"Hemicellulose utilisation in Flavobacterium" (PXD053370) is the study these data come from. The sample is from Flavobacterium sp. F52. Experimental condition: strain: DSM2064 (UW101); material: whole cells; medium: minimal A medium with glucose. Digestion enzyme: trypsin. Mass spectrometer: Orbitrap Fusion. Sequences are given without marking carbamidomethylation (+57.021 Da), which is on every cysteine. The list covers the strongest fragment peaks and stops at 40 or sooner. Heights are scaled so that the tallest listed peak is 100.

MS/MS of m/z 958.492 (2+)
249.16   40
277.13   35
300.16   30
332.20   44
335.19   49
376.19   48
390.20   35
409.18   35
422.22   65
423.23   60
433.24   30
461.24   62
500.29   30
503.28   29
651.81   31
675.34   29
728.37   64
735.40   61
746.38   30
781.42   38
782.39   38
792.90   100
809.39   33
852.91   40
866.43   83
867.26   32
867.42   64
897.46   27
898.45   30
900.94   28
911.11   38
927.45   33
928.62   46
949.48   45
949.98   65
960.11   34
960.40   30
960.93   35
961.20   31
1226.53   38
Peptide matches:
1. AIFEVFGEKNPYVSSTK: 90%
Explained intensity: 43%
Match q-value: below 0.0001
Precursor neutral mass: 1914.969 Da
Order taken from the database: A1-I2, V5-N10, P11-V13, S15-K17
Labelled peaks:
249.16   40 = none
277.13   35 = none
300.16   30 = none
332.20   44 = b_3
335.19   49 = y_3
376.19   48 = int FEV
390.20   35 = int IFE
409.18   35 = none
422.22   65 = y_4
423.23   60 = none
433.24   30 = none
461.24   62 = b_4
500.29   30 = none
503.28   29 = none
651.81   31 = none
675.34   29 = none
728.37   64 = y_13²⁺
735.40   61 = none
746.38   30 = none
781.42   38 = y_7
782.39   38 = b_14-H2O²⁺
792.90   100 = y_14²⁺
809.39   33 = none
852.91   40 = none
866.43   83 = y_15²⁺
867.26   32 = none
867.42   64 = none
897.46   27 = none
898.45   30 = none
900.94   28 = none
911.11   38 = none
927.45   33 = none
928.62   46 = none
949.48   45 = precursor-H2O²⁺
949.98   65 = precursor-NH3²⁺
960.11   34 = none
960.40   30 = none
960.93   35 = none
961.20   31 = none
1226.53   38 = none